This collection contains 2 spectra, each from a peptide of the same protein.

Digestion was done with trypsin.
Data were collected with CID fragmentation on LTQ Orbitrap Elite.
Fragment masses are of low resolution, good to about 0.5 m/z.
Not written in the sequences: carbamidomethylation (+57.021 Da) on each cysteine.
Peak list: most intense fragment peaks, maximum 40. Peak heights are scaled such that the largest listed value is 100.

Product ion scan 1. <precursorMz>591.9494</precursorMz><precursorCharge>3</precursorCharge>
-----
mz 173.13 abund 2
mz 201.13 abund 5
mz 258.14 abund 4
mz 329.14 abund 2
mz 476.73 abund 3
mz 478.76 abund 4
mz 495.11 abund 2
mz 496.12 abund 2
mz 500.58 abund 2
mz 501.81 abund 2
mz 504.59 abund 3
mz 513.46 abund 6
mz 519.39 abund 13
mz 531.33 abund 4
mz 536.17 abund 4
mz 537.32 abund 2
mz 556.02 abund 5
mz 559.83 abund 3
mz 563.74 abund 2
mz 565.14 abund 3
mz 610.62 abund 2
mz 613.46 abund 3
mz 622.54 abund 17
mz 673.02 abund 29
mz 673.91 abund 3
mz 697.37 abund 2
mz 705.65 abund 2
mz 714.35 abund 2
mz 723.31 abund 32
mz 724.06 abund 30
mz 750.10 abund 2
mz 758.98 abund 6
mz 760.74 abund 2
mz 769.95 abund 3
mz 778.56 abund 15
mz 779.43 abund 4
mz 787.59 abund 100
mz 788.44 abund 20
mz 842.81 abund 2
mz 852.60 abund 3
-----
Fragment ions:
714.35  y7
478.76  y9^2 +NQ
622.54  y12^2 +ATD
673.02  y13^2 +T
723.31  y14^2 +T
758.98  y15^2 +A
787.59  y16^2 +G
201.13  b2 +AE
258.14  b3 +G
329.14  b4 +A
531.33  b6 +TT
697.37  y7-17
778.56  y16-18^2
519.39  y16-18^3
173.13  a2
Proposed sequence: AEGATTATDNQEAGGKPR
ID confidence: 99%

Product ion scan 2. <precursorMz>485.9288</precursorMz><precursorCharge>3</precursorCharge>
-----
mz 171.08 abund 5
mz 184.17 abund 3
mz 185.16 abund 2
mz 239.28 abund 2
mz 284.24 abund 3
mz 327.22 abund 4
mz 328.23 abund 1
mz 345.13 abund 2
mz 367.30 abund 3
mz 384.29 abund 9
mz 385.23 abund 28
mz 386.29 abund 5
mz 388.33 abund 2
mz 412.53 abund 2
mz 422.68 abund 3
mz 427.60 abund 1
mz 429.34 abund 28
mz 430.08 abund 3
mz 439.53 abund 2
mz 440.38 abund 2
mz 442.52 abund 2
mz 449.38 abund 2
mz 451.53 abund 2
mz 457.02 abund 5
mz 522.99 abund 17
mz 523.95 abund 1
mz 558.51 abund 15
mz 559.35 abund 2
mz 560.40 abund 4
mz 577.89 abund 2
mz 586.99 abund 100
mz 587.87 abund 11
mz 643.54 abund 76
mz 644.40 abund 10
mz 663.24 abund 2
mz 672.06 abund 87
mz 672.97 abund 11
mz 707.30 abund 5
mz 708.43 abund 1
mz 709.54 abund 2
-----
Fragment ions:
560.40  y5
707.30  y6 +F
422.68  y7^2 +H
522.99  y9^2 +SL
558.51  y10^2 +A
586.99  y11^2 +G
643.54  y12^2 +L
429.34  y12^3
672.06  y13^2 +G
171.08  b2 +LG
284.24  b3 +L
384.29  a5
708.43  y6 iso1
Proposed sequence: LGLGASLHFGDNVR
ID confidence: 99%

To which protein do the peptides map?
Bacterial surface antigen (D15) domain-containing protein (MXAN_1188, Q1DD26, Myxococcus xanthus).

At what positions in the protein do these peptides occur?
AEGATTATDNQEAGGKPR (51-68), LGLGASLHFGDNVR (777-790).

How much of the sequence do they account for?
32 of 815 residues covered (4%).